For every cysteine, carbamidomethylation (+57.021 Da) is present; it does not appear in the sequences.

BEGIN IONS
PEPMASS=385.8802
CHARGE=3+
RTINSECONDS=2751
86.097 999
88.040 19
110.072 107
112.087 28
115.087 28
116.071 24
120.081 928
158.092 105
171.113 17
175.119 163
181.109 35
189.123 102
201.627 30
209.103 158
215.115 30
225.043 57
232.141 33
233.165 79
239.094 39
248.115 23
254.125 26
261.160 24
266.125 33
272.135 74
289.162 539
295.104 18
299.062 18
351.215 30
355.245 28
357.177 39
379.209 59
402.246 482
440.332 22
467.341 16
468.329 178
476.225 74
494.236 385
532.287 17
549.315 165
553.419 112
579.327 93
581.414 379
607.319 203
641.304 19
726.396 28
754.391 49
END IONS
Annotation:
- 175.12: y1 +R
- 232.14: y2 +G
- 289.16: y3 +G
- 402.25: y4 +L
- 201.63: y4²⁺
- 549.32: y5 +F
- 209.10: b2 +HA
- 266.13: b3 +G
- 379.21: b4 +I
- 494.24: b5 +D
- 607.32: b6 +I
- 754.39: b7 +F
- 158.09: y1-NH3
- 215.12: y2-NH3
- 272.14: y3-NH3
- 532.29: y5-NH3
- 248.12: b3-H2O
- 476.23: b5-H2O
- 181.11: a2
- 351.22: a4
- 579.33: a6
- 726.40: a7
- 171.11: internal GI
- 233.17: internal IF-CO
- 261.16: internal IF
- 357.18: internal AGID
- 86.10: imm(L/I)
- 88.04: imm(D)
- 110.07: imm(H)
- 112.09: imm(R-NH3)
- 120.08: imm(F)
Leading candidate: HAGIDIFLGGR
Match probability: 99%
Other candidates: none
Modifications: none | Formula: C52H82N16O14 | Calculated monoisotopic mass: 1154.6196 Da | Intensity explained: 83% | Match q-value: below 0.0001 | From protein: Aminoglycoside 6'-N-acetyltransferase (FRAAL2461, Q0RMY6) | Organism: Frankia alni | Precursor neutral mass: 1154.619 Da | Order taken from the database: H1-A2

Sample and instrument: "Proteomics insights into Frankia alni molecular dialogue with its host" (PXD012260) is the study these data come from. Species sampled: Frankia alni ACN14a. Sample conditions: strain: ACN14a. Enzymatic digestion was performed using trypsin. The instrument in this experiment was Q Exactive.